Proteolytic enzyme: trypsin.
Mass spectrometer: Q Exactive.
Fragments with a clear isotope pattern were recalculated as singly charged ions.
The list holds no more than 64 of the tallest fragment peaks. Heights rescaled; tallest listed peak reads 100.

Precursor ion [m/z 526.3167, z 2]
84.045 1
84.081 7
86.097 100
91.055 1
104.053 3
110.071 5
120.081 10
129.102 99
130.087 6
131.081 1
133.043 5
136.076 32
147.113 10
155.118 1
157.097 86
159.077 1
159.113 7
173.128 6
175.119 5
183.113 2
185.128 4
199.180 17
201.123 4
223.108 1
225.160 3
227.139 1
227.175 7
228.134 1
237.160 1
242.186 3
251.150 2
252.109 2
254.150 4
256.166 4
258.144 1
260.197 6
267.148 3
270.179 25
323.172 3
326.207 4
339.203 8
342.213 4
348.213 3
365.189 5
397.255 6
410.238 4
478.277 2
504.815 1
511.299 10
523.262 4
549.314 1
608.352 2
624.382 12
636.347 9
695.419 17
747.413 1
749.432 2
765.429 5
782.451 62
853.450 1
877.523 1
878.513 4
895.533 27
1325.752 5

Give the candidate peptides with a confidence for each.
[Carbamyl]-ILSAINHLK
Posterior probability: 85%

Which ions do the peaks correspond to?
84.081,imm. K-NH3
86.097,imm. L/I
110.071,imm. H
129.102,a1
130.087,y1-NH3
131.081,internal SA-CO
147.113,y1
157.097,b1
159.077,internal SA
173.128,internal LS-CO
183.113,internal LS-H2O
185.128,internal AI
201.123,internal LS
228.134,internal IN
242.186,a2
251.150,internal HL
252.109,internal NH
260.197,y2
270.179,b2
339.203,b3-H2O
348.213,y6²⁺
397.255,y3
410.238,b4-H2O
478.277,internal INHL
511.299,y4
624.382,y5
695.419,y6
765.429,y7-NH3
782.451,y7
877.523,y8-H2O
878.513,y8-NH3
895.533,y8